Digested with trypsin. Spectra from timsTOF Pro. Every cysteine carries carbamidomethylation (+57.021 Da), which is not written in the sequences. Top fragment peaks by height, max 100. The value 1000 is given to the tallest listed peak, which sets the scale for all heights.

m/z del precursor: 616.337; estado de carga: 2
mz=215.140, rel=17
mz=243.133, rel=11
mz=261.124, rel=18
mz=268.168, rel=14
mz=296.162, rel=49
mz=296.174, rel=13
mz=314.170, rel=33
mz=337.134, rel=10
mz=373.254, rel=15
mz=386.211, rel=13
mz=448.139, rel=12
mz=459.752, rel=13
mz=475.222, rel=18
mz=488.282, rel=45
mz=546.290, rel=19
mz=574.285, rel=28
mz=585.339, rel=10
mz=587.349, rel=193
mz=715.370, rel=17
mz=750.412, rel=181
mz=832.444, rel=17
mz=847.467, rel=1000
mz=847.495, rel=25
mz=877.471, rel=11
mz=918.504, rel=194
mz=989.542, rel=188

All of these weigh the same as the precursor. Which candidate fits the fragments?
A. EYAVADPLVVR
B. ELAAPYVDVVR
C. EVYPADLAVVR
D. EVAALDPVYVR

B
Matched b and y ions stand at 1 for A, 10 for B, 1 for C and 0 for D.

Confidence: secure
Interpreted peaks: a2 (215.140), b2 (243.133), PY internal (261.124), b3-H2O (296.162), b3 (314.170), y3 (373.254), y8^2 (459.752), y4 (488.282), PYVDV internal (574.285), y5 (587.349), y6 (750.412), y7 (847.467), y8 (918.504), y9 (989.542)